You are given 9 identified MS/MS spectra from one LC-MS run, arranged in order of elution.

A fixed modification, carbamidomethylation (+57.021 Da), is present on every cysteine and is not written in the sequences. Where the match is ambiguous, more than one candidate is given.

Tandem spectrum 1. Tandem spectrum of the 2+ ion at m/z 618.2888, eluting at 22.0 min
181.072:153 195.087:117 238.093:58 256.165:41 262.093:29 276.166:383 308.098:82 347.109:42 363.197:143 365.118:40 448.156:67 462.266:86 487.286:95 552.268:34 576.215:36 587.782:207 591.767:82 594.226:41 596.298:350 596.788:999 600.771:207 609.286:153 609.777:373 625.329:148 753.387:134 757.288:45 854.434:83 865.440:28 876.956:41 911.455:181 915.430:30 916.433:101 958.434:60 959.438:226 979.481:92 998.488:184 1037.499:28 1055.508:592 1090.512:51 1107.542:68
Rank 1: (carb)-HGSGTQYVSTR
Probability correct: 99%
Precursor mass error: -4.9 ppm; Stretches of unproven order: T10-R11
Assignments:
* 1055.51 = y10
* 276.17 = y2
* 609.78 = prec-NH3++
* 998.49 = y9
* 911.46 = y8
* 181.07 = b1
* 609.29 = prec-H2O++
* 625.33 = y5
* 363.20 = y3
* 753.39 = y6
* 462.27 = y4
* 854.43 = y7
* 238.09 = b2
* 757.29 = b7-NH3
* 594.23 = b6-NH3
* 1037.50 = y10-H2O

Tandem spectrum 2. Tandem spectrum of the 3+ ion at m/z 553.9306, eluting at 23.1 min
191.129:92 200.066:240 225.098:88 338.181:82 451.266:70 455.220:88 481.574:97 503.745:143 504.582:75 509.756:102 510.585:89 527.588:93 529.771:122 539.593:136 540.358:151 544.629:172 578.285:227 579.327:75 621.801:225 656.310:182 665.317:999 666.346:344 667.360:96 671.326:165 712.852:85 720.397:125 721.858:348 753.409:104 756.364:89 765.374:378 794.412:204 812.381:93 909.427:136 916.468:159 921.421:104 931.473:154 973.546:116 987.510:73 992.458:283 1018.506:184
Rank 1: (carb)-SSLSSHSHQSQIYR
Probability correct: 99%
Precursor mass error: -3.7 ppm; Stretches of unproven order: Q9-S10, Y13-R14
Assignments:
* 665.32 = y11++
* 765.37 = y13++
* 721.86 = y12++
* 200.07 = b2-H2O
* 578.29 = y9++
* 621.80 = y10++
* 794.41 = y6
* 1018.51 = y8
* 656.31 = y11-H2O++
* 931.47 = y7
* 509.76 = y8++
* 481.57 = y12+++
* 510.59 = y13+++
* 756.36 = y13-H2O++
* 225.10 = int. SH
* 712.85 = y12-H2O++
* 338.18 = y2
* 579.33 = y4
* 451.27 = y3

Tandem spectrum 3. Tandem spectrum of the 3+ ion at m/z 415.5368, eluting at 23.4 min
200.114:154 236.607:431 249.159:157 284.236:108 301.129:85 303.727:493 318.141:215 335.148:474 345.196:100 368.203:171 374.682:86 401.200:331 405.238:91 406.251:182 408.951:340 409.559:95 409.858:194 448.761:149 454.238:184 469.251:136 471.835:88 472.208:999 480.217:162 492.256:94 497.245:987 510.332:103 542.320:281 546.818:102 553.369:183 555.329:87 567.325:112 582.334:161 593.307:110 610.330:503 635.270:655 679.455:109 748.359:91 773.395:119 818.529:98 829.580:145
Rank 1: (carb)-RPAEIYHCR
Probability correct: 99%
Precursor mass error: +0.4 ppm; Stretches of unproven order: P2-A3, C8-R9
Assignments:
* 472.21 = y3
* 497.25 = b4
* 635.27 = y4
* 610.33 = b5
* 335.15 = y2
* 236.61 = y3++
* 318.14 = y4++
* 409.86 = prec-NH3+++
* 368.20 = b3
* 480.22 = b4-NH3
* 582.33 = a5
* 200.11 = b1
* 469.25 = a4
* 773.40 = b6
* 593.31 = b5-NH3
* 748.36 = y5
* 374.68 = y5++
* 301.13 = int. YH

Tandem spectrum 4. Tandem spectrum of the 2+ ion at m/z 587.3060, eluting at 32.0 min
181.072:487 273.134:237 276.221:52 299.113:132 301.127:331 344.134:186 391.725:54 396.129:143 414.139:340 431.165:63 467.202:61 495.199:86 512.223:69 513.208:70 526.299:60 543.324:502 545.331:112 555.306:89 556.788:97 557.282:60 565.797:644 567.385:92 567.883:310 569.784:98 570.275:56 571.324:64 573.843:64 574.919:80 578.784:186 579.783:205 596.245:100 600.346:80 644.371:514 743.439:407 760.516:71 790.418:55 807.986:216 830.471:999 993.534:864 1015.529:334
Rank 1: (carb)-HYSVTPLGTR
Probability correct: 99%
Precursor mass error: +3.1 ppm; Stretches of unproven order: P6-R10
Assignments:
* 830.47 = y8
* 993.53 = y9
* 644.37 = y6
* 543.32 = y5
* 181.07 = b1
* 743.44 = y7
* 578.78 = prec-NH3++
* 344.13 = b2
* 512.22 = b4-H2O
* 431.17 = b3
* 526.30 = y5-NH3

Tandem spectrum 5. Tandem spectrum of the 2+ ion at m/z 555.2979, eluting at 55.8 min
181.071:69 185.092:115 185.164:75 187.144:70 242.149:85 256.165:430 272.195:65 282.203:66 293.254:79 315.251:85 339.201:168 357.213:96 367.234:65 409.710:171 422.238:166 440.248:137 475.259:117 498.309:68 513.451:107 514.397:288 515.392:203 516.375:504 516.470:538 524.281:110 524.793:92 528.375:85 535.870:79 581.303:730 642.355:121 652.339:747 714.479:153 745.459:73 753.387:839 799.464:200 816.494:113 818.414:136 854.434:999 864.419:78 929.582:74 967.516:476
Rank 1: (carb)-VLTTAGSYVR
Probability correct: 99%
Precursor mass error: -5.8 ppm; Stretches of unproven order: S7-R10
Assignments:
* 854.43 = y8
* 753.39 = y7
* 652.34 = y6
* 581.30 = y5
* 967.52 = y9
* 256.17 = b2
* 339.20 = b3-H2O
* 440.25 = b4-H2O
* 475.26 = y9-H2O++
* 524.28 = y4
* 357.21 = b3

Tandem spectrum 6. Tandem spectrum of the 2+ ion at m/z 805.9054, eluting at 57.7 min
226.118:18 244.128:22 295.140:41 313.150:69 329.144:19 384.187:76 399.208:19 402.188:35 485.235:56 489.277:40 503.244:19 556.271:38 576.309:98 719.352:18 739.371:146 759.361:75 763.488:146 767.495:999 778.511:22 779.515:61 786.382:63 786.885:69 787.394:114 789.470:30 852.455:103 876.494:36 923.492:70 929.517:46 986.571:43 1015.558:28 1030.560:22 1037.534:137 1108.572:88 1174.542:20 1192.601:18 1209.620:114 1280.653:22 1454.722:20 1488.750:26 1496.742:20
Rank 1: (carb)-LSSATANALYSSNLR
Probability correct: 99%
Precursor mass error: -6.0 ppm; Stretches of unproven order: S12-R15
Assignments:
* 739.37 = y6
* 1037.53 = y9
* 1209.62 = y11
* 852.46 = y7
* 576.31 = y5
* 1108.57 = y10
* 384.19 = b4-H2O
* 759.36 = b8
* 923.49 = y8
* 313.15 = b3-H2O
* 485.24 = b5-H2O
* 489.28 = y4
* 556.27 = b6-H2O
* 244.13 = b2
* 1280.65 = y12
* 1454.72 = y14
* 503.24 = b5
* 719.35 = y14-NH3++
* 1192.60 = y11-NH3
* 226.12 = b2-H2O

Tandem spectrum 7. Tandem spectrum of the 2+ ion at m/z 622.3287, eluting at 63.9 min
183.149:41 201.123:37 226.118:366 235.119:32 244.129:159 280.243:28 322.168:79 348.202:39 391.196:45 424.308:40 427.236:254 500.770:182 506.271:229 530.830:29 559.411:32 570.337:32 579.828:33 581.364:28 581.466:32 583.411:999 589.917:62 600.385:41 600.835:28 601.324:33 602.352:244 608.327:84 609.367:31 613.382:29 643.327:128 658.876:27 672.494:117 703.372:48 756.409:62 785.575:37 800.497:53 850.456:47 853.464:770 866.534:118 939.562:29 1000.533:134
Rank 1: (carb)-SIFPIHPSFR
Probability correct: 90%
Precursor mass error: -6.5 ppm; Stretches of unproven order: S1-I2, P7-R10
Assignments:
* 853.46 = y7
* 226.12 = b2-H2O
* 427.24 = y7++
* 506.27 = y4
* 500.77 = y8++
* 244.13 = b2
* 1000.53 = y8
* 643.33 = y5
* 322.17 = y5++
* 756.41 = y6
* 391.20 = b3
* 348.20 = int. PIH
* 235.12 = int. HP

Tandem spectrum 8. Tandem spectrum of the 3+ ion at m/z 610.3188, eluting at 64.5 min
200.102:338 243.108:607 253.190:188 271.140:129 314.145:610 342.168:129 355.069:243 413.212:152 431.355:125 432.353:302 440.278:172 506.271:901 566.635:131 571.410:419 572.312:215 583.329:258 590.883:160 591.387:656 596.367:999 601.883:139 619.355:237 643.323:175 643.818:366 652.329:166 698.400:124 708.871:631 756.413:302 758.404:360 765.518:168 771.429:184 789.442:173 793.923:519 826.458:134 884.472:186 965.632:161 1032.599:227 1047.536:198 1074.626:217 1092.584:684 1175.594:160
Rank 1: (carb)-AQAVLQQYQHLPSFR
Probability correct: 99%
Precursor mass error: -1.9 ppm; Stretches of unproven order: A1-Q2, P12-R15
Assignments:
* 506.27 = y4
* 708.87 = y11++
* 314.15 = b3
* 243.11 = b2
* 793.92 = y13++
* 643.82 = y10-NH3++
* 758.40 = y12++
* 200.10 = int. QA
* 756.41 = y6
* 619.36 = y5
* 1047.54 = y8
* 884.47 = y7
* 643.32 = y10-H2O++
* 652.33 = y10++
* 1175.59 = y9
* 413.21 = b4

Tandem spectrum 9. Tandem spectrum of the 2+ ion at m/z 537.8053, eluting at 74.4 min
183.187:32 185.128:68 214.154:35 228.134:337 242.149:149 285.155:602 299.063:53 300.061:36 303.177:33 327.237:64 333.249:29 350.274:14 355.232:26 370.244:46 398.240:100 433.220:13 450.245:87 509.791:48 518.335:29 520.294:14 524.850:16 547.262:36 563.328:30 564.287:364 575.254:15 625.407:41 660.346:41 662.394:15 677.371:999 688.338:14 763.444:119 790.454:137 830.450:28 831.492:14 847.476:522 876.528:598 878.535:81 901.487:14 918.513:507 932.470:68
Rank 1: (carb)-LAGIINFQR
Probability correct: 99%
Precursor mass error: -2.0 ppm; Stretches of unproven order: Q8-R9
Assignments:
* 677.37 = y5
* 285.16 = b3
* 847.48 = y7
* 918.51 = y8
* 564.29 = y4
* 228.13 = b2
* 242.15 = int. AGI
* 790.45 = y6
* 398.24 = b4
* 450.25 = y3
* 370.24 = a4
* 660.35 = y5-NH3
* 547.26 = y4-NH3
* 303.18 = y2
* 830.45 = y7-NH3
* 355.23 = int. AGII
* 901.49 = y8-NH3
* 433.22 = y3-NH3

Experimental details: The sample was obtained from Homo sapiens. Recorded for this sample: strain: BT-474; material: cultured breast cancer cells; extract: full proteome, hydrophilic strong anion exchange fractionation; fraction: 2. Protease used: trypsin. Frag. method: HCD.